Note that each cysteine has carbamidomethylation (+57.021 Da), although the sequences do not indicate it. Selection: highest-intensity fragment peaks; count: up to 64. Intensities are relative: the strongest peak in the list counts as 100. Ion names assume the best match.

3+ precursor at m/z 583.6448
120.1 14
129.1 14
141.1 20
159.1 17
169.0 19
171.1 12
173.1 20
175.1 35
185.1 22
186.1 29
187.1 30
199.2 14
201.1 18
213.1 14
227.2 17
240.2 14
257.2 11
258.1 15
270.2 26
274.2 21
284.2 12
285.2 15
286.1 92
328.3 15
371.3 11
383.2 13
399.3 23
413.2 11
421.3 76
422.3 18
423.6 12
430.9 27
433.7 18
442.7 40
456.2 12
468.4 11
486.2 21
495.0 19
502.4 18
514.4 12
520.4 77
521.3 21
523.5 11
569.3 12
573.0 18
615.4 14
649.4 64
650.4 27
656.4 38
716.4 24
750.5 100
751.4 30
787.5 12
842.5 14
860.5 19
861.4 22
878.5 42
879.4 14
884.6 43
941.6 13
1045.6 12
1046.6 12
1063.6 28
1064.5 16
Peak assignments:
y(1)+	175.1
y(2)+	274.2
y(3)+	421.3
y(4)+	520.4
y(5)+	649.4
y(6)+	750.5
y(7)+	878.5
y(9)+	1063.6
b(2)+	187.1
b(3)+	286.1
b(4)+	399.3
b(5)+	486.2
b(12)++	615.4
y(2)-NH3+	257.2
y(4)-H2O+	502.4
y(7)-H2O+	860.5
y(7)-NH3+	861.4
y(9)-NH3+	1046.6
b(6)-H2O+	569.3
a(2)+	159.1
a(3)+	258.1
a(4)+	371.3
F immonium	120.1
y(3)+ iso1	422.3
y(4)+ iso1	521.3
y(5)+ iso1	650.4
y(6)+ iso1	751.4
y(7)+ iso1	879.4
y(9)+ iso1	1064.5
ID: ADVLSTVGQQTEVFVR
ID confidence: very strong
Other contenders: -
Monoisotopic mass: 1747.9105 Da; Intensity explained: 58%; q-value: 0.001; Observed mass: 1747.913 Da; Order not fixed by the main ion series: A1-D2, T6-V7, G8-Q9

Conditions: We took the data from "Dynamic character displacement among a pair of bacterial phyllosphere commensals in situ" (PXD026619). The study covers Rhizobium sp. Leaf68 and Sphingomonas sp. Leaf257. Digestion protease: trypsin. Mass spectrometer Orbitrap Fusion, fragmentation HCD. MS2 resolution: low (0.5 m/z tolerance).